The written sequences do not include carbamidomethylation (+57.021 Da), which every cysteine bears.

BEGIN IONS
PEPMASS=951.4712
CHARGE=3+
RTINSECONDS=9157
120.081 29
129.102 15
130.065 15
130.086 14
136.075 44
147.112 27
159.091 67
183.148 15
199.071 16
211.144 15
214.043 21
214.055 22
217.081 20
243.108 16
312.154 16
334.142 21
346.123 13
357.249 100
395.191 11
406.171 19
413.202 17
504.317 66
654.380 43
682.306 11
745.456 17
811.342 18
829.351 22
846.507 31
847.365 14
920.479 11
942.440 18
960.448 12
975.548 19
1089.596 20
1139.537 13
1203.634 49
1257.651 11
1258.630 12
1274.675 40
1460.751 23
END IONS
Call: ESITDETALVSVM[Oxidation]WANNETGAIFPIK [0.99]
Mods: oxidation on M13
Elemental formula: C126H198N30O43S
Precursor error: -1.1 ppm
Intensity explained: 74%
Bond coverage: 13 of 25
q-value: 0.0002
Peak labels: Imm-F 120.081, y1-H2O 129.102, y1-NH3 130.086, y1 147.112, Imm-W 159.091, int PI-CO 183.148, b2-H2O 199.071, int PI 211.144, b2 217.081, b3-H2O 312.154, int SVM[Oxidation] 334.142, int TDE 346.123, y3 357.249, b4-H2O 413.202, y4 504.317, y7 745.456, b8-H2O 829.351, y8 846.507, b8 847.365, b9-H2O 942.440, b9 960.448, y9 975.548, y10 1089.596, y11 1203.634, y12-NH3 1257.651, y12 1274.675, y13 1460.751

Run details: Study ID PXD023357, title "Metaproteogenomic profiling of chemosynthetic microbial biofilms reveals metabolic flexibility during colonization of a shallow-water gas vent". The sample: organism: microbial mat metagenome (Epsilon- and Gammaproteobacteria); material: filamentous microbial biofilm; setting: shallow-water marine gas vent, about 3 m depth; extract: total protein, Laemmli buffer and urea, in-gel trypsin digest; method: label-free nanoLC-MS/MS, C18, Q Exactive HF, data-dependent acquisition. The peptides come from proteins digested with trypsin.